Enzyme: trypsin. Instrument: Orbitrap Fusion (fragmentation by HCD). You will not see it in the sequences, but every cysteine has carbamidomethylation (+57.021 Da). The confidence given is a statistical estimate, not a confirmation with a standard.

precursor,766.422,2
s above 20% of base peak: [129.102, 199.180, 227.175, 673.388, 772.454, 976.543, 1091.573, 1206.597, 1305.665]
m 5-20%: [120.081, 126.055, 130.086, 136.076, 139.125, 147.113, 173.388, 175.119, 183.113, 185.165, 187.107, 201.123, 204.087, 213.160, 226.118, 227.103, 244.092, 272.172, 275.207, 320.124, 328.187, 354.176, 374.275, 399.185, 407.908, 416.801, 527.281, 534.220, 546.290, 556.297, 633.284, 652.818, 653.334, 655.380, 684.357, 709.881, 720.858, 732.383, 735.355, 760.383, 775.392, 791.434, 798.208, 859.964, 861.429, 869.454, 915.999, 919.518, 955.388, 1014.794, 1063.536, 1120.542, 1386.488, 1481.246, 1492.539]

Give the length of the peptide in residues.
A total of 14 residues.

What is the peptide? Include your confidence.
  ILVDDGFVPSDVKK (confident, 99%)

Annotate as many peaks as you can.
227.175 = b2, 673.388 = y6, 199.180 = a2, 1206.597 = y11, 1305.665 = y12, 772.454 = y7, 129.102 = y1-H2O, 1091.573 = y10, 976.543 = y9, 653.334 = y12^2+, 709.881 = y13^2+, 527.281 = internal-PSDVK, 919.518 = y8, 147.113 = y1, 120.081 = immonium F, 275.207 = y2, 760.383 = b7, 399.185 = internal-VPSD, 320.124 = internal-DGF, 374.275 = y3, 546.290 = y10^2+, 185.165 = internal-LV-CO, 328.187 = internal-LVD, 556.297 = b5, 213.160 = internal-LV, 130.086 = y1-NH3, 684.357 = b13-H2O^2+, 655.380 = y6-H2O